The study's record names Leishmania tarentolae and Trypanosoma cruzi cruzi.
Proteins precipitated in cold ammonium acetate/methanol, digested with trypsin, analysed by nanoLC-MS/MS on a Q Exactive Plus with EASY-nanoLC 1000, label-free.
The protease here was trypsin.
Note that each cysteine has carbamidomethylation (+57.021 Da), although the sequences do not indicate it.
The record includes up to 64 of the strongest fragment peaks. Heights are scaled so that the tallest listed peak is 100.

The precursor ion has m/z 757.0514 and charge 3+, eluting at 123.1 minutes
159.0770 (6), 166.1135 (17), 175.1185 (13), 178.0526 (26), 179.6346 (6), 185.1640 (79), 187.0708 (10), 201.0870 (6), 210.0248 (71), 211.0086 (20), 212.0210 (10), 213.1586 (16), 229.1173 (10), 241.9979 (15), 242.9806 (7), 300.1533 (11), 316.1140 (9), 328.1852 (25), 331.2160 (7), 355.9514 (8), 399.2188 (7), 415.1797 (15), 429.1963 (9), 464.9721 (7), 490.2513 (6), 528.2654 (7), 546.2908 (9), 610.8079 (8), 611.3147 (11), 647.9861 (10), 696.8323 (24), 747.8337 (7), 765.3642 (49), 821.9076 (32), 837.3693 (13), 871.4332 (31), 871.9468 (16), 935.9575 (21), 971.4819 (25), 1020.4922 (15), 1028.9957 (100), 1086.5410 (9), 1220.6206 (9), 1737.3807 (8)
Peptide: VIDAEVLHGDEQLFWGERR
Confidence: 0.99
Calculated monoisotopic mass: 2268.1287 Da
Intensity explained: 72%
Backbone bonds with an ion: 11 of 18
Neutral mass: 2268.132 Da
Fragment annotation: 159.08 = internal-DA-CO, 166.11 = y2²⁺, 175.12 = y1, 185.16 = a2, 187.07 = internal-DA, 201.09 = internal-AE, 213.16 = b2, 229.12 = internal-ID, 300.15 = internal-IDA, 316.11 = internal-DAE, 328.19 = b3, 331.22 = y2, 399.22 = b4, 415.18 = internal-DAEV, 429.20 = internal-IDAE, 528.27 = b5, 546.29 = y8²⁺, 610.81 = y9²⁺, 611.31 = y9²⁺ 13C, 647.99 = y16³⁺, 696.83 = y11²⁺, 765.36 = y12²⁺, 821.91 = y13²⁺, 871.43 = y14²⁺, 935.96 = y15²⁺, 971.48 = y16²⁺, 1020.49 = y17-NH3²⁺, 1029.00 = y17²⁺, 1220.62 = y9